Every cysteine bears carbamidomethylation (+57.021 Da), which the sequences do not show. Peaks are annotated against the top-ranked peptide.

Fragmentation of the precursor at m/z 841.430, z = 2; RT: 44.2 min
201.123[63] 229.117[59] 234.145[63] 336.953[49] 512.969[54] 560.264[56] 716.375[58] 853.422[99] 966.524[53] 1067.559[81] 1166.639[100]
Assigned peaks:
y2	234.145
y5	560.264
y6	716.375
y7	853.422
y8	966.524
y9	1067.559
y10	1166.639
b2	229.117
a2	201.123
Rank 1: VEGTEVTLHRPNDSK (prob. 99%)
Formula: C70H116N22O26 | Share of listed intensity explained: 86% | Species: Streptococcus pneumoniae

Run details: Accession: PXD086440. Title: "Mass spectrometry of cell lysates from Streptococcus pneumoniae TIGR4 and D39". Species listed for the study: Streptococcus pneumoniae TIGR4 and Streptococcus pneumoniae D39. Sample details: strain: D39; genotype: wild type; material: cell lysate; extract: size-exclusion fractions 4-5, >10 kDa, SDS-PAGE band. Proteins were proteolysed with trypsin. The measurements were made on Q Exactive HF.